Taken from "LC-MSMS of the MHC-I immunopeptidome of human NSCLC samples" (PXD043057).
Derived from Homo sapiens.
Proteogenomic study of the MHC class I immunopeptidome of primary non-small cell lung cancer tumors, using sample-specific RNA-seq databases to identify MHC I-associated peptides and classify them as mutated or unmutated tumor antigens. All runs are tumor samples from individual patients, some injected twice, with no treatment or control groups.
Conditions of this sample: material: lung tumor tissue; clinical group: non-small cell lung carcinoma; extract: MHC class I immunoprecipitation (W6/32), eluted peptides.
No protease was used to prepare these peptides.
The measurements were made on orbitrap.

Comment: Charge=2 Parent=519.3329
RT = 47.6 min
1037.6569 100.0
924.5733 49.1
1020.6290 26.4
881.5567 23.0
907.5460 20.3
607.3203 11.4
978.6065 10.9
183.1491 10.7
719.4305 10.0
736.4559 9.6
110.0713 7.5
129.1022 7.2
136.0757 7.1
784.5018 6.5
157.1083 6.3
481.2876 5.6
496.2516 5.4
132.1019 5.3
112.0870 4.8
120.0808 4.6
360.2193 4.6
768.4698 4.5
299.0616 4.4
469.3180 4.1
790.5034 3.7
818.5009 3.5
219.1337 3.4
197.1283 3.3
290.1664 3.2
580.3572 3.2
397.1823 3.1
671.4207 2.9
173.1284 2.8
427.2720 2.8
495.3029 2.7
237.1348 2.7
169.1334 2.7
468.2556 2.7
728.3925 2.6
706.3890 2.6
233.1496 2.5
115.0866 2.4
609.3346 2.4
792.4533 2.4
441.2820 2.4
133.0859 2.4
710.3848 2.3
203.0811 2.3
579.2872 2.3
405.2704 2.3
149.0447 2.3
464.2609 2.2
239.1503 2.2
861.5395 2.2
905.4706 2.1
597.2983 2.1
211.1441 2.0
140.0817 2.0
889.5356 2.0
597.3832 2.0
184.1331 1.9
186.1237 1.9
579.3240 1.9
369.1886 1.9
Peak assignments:
m/z 132.1019: y1
m/z 671.4207: y6
m/z 784.5018: y7
m/z 881.5567: y8
m/z 441.2820: y8++
m/z 481.2876: b4
m/z 580.3572: b5
m/z 736.4559: b6
m/z 237.1348: b2-NH3
m/z 464.2609: b4-NH3
m/z 719.4305: b6-NH3
m/z 360.2193: b6-NH3++
m/z 818.5009: b7-NH3
m/z 889.5356: b8-NH3
m/z 1037.6569: precursor
m/z 112.0870: imm R-NH3
Assignment: RPLNVRVAL
Estimated probability: 99%
Modifications: none
Molecular formula: C46H84N16O11
Calculated mass: 1036.6505 Da
Error: +0.7 ppm
Intensity explained: 42%
Protein: Disintegrin and metalloproteinase domain-containing protein 15 (ADAM15, Q13444)
Protein's organism: Homo sapiens
Measured neutral mass: 1036.651 Da
Order not fixed by the main ion series: V7-A8